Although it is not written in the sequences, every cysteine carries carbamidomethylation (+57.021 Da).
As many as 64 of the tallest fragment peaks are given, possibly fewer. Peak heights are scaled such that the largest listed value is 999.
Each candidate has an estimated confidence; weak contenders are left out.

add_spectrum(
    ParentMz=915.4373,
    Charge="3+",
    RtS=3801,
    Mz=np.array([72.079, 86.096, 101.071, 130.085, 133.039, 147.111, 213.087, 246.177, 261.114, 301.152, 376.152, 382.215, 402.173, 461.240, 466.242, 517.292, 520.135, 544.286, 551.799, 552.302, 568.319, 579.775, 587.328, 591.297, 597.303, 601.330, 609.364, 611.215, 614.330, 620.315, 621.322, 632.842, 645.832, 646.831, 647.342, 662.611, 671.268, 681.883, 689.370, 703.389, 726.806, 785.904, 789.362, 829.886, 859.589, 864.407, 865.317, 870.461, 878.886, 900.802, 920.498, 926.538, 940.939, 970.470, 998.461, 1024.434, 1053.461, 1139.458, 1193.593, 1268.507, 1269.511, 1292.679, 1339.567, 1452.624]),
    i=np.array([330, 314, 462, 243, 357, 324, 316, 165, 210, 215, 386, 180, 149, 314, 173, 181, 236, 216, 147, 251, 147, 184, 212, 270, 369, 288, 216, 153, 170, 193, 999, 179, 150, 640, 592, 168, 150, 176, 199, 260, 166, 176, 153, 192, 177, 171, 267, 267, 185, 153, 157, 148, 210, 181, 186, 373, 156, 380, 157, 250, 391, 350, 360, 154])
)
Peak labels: 147.111 [y1], 246.177 [y2], 621.322 [y5], 864.407 [y7], 1024.434 [y8], 1139.458 [y9], 1268.507 [y10], 1339.567 [y11], 1452.624 [y12], 726.806 [y12²⁺], 920.498 [b8], 517.292 [b9²⁺], 1193.593 [b10], 597.303 [b10²⁺], 1292.679 [b11], 646.831 [b11²⁺], 703.389 [b12²⁺], 940.939 [b16²⁺], 998.461 [b17²⁺], 130.085 [y1-NH3], 213.087 [int PD], 466.242 [int EKHA], 520.135 [int EDCD], 72.079 [imm. V], 86.096 [imm. L/I], 101.071 [imm. Q]
Interpretation: (carb)-VIEKHAAQLCVLAEDCDQPDYVK
Probability correct: 30%
Competing matches: VIEK(carb)HAAQLCVLAEDCDQPDYVK (10%)
Precursor neutral mass: 2743.290 Da

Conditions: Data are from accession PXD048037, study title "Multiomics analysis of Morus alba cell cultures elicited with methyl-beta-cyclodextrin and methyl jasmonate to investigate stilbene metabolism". Biological source: Morus alba. Sample conditions: material: suspension culture cells; extract: total protein, phenol extraction, tryptic digest. The protein sample was treated with trypsin for digestion. Acquired on 6550 iFunnel Q-TOF LC/MS with CID.